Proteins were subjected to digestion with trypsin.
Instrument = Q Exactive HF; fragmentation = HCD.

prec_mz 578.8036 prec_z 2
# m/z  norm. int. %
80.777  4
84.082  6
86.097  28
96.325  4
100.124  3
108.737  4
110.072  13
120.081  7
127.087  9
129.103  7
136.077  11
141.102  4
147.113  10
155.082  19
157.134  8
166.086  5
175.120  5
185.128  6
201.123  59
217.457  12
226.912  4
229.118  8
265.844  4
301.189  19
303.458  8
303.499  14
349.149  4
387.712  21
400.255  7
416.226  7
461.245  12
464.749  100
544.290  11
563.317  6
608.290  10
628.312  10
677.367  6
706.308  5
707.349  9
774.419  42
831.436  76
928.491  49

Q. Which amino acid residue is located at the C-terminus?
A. K = lysine.

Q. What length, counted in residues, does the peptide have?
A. Residue count: 11.

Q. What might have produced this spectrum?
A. DIPGPNYVGPK
ID confidence: confident

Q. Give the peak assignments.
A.
  147.113 y1
  301.189 y3
  400.255 y4
  563.317 y5
  677.367 y6
  774.419 y7
  387.712 y7++
  831.436 y8
  416.226 y8++
  928.491 y9
  464.749 y9++
  229.118 b2
  129.103 y1-H2O
  201.123 a2
  127.087 internal PG-CO
  155.082 internal PG
  628.312 internal PGPNYV
  84.082 imm K-NH3
  86.097 imm L/I
  136.077 imm Y

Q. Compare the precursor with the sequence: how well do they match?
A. m/z calculated: 578.8035. Resulting error: +0.2 ppm.